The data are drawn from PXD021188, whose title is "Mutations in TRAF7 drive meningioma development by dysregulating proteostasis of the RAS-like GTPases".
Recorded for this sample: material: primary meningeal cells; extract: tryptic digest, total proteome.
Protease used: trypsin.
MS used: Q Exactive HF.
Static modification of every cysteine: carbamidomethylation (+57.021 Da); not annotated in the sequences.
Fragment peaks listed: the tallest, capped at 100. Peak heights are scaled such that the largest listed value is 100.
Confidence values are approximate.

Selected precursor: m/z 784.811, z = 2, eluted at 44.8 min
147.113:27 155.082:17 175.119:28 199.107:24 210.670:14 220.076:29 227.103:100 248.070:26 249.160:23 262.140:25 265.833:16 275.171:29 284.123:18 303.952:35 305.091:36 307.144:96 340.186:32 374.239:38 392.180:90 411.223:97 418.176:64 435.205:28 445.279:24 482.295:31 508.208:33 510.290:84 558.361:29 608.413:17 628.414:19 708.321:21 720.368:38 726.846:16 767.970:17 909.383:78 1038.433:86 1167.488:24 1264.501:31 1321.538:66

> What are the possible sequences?
1. CSGPEESNCLQCK, firm, 99%

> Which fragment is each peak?
307.144 y2+
1038.433 y8+
909.383 y7+
1321.538 y11+
418.176 y3-NH3+
305.091 b3+
220.076 a2+
435.205 y3+
147.113 y1+
248.070 b2+
1167.488 y9+
708.321 y5+
284.123 internal GPE

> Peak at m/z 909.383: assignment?
Peak at m/z 909.383, assigned y7+: the last 7 residues (SNCLQCK), charge 1+.